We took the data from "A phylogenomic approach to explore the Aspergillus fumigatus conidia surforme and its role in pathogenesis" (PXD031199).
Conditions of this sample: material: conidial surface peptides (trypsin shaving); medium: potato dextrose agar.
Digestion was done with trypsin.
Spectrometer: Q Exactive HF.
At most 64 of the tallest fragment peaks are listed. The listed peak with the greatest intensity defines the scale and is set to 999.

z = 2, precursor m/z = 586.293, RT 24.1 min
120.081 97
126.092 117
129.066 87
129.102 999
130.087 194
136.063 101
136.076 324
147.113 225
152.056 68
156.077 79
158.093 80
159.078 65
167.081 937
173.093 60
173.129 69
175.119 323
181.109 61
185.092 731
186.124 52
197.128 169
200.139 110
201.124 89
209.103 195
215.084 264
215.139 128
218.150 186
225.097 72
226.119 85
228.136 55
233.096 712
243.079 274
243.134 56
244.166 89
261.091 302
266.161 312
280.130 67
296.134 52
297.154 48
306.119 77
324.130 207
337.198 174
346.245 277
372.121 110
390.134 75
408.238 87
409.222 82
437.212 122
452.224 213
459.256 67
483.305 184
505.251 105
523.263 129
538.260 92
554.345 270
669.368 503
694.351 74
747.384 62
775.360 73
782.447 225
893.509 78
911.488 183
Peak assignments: 147.113 [y1 +K] | 218.150 [y2 +A] | 346.245 [y3 +K] | 483.305 [y4 +H] | 554.345 [y5 +A] | 669.368 [y6 +D] | 782.447 [y7 +I] | 911.488 [y8 +E] | 261.091 [b2 +EM] | 390.134 [b3 +E] | 129.102 [y1-H2O] | 130.087 [y1-NH3] | 200.139 [y2-H2O] | 201.124 [y2-NH3] | 243.079 [b2-H2O] | 372.121 [b3-H2O] | 233.096 [a2] | 324.130 [DAH internal] | 337.198 [AHK internal] | 408.238 [AHKA internal] | 437.212 [IDAH internal] | 452.224 [DAHK internal]
First choice: EMEIDAHKAK
Confidence: 99%
Share of listed intensity explained: 50%
Bond coverage: 8 of 9
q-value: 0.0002
Precursor neutral mass: 1170.571 Da
Order not shown by the fragments: E1-M2